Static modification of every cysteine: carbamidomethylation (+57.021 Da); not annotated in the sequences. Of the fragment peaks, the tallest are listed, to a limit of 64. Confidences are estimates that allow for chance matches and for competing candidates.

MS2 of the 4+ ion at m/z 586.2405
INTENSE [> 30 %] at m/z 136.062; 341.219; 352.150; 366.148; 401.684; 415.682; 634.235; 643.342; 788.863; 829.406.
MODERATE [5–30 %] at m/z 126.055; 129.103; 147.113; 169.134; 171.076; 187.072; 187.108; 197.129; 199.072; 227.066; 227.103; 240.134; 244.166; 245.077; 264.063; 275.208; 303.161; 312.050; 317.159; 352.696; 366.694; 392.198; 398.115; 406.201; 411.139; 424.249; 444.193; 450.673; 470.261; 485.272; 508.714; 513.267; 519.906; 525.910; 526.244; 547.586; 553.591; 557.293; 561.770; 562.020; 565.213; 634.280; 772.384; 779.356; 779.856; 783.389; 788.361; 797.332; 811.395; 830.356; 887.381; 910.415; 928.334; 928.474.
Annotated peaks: 147.113 (y1), 187.108 (y3 2+), 470.261 (y4), 557.293 (y5), 783.389 (y7), 392.198 (y7 2+), 129.103 (y1-H2O), 240.134 (b2-H2O), 928.334 (b15-NH3 2+)
Proposed sequence: EKT(ph)PS(ph)PKEEDEEPESPPEK
Confidence in the match: fairly confident
Mods: phosphorylation on T3 and phosphorylation on S5
Molecular formula: C92H146N22O45P2
Monoisotopic mass: 2340.9288 Da
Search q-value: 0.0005
Source protein: Nuclear ubiquitous casein and cyclin-dependent kinase substrate 1 (NUCKS1, Q9H1E3)
Position in protein: 200-218
Species: Homo sapiens
Observed mass: 2340.933 Da
Order taken from the database: E1-E12, P13-E14, P17-E18

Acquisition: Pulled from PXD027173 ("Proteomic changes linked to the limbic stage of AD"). Biological source: Homo sapiens. Conditions of this sample: material: brain tissue, entorhinal cortex; clinical group: Alzheimer's disease (Braak stage III-IV); extract: Fe(III)-IMAC phosphopeptide enrichment. The protein sample was treated with trypsin for digestion. These are HCD spectra acquired on Q Exactive HF.